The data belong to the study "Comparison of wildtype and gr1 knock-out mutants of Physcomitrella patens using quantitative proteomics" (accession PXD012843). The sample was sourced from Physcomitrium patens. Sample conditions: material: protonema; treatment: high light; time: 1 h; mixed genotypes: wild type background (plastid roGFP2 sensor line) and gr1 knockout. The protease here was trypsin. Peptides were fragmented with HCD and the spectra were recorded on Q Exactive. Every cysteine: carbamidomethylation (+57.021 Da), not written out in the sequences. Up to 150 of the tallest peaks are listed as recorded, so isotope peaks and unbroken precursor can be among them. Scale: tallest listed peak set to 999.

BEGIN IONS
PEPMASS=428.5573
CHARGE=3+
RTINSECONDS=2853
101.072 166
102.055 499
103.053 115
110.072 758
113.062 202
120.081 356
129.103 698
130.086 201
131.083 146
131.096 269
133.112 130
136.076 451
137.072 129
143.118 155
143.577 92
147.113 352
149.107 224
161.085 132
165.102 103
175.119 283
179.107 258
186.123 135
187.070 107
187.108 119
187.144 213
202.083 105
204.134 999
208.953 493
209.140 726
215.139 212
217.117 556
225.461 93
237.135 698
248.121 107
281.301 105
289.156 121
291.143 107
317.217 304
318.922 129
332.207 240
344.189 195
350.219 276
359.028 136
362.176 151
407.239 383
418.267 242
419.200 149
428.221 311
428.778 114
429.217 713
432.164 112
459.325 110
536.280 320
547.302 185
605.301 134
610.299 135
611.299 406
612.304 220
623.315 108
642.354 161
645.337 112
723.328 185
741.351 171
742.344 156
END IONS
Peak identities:
ion	m/z
y_1	147.113
y_2	204.134
y_3	317.217
y_4	418.267
y_5	547.302
b_2	237.135
b_3	350.219
b_4	407.239
b_5	536.280
b_6	623.315
y_1-H2O	129.103
y_1-NH3	130.086
y_2-H2O	186.123
y_2-NH3	187.108
b_3-H2O	332.207
b_6-H2O	605.301
a_2	209.140
E immonium	102.055
H immonium	110.072
Interpretation: HVIGESNETIGK 0.99
Formula: C54H90N16O20
Monoisotopic mass: 1282.6517 Da
Error: -1.3 ppm
Share of listed intensity explained: 45%
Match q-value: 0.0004
Protein: Triosephosphate isomerase (PHYPA_003771, A9RB04)
Order taken from the database: H1-V2